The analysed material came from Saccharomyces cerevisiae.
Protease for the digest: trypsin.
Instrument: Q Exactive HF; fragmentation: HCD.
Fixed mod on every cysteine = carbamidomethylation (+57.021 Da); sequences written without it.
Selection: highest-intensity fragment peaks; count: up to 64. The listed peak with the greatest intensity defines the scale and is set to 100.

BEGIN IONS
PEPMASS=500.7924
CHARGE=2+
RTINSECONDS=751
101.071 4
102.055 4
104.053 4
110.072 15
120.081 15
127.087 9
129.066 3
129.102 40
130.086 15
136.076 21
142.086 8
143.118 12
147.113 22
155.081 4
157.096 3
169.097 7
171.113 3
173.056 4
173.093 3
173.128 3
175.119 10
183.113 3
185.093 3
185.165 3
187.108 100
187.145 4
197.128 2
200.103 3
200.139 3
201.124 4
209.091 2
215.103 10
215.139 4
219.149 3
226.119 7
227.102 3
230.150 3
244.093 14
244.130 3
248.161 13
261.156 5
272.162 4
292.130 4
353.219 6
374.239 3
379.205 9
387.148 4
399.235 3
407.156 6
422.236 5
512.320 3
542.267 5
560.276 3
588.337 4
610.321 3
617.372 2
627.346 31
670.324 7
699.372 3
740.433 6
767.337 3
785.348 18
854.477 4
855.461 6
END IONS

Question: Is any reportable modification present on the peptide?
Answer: No modifications to list.

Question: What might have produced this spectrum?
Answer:
1. REILDLNK	98%

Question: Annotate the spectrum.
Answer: 102.055 (immonium E), 129.102 (y1-H2O), 130.086 (y1-NH3), 147.113 (y1), 244.130 (y2-NH3), 261.156 (y2), 374.239 (y3), 399.235 (b3), 512.320 (b4), 610.321 (b5-NH3), 627.346 (b5), 740.433 (b6), 854.477 (b7)

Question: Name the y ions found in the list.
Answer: y1, y2 and y3.

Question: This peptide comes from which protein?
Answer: Acetyl-CoA carboxylase (ACC1, Q00955), residues 1243 to 1250.

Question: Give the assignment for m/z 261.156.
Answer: The peak at m/z 261.156 is assigned to y2, which represents the last 2 residues (NK), charge 1+.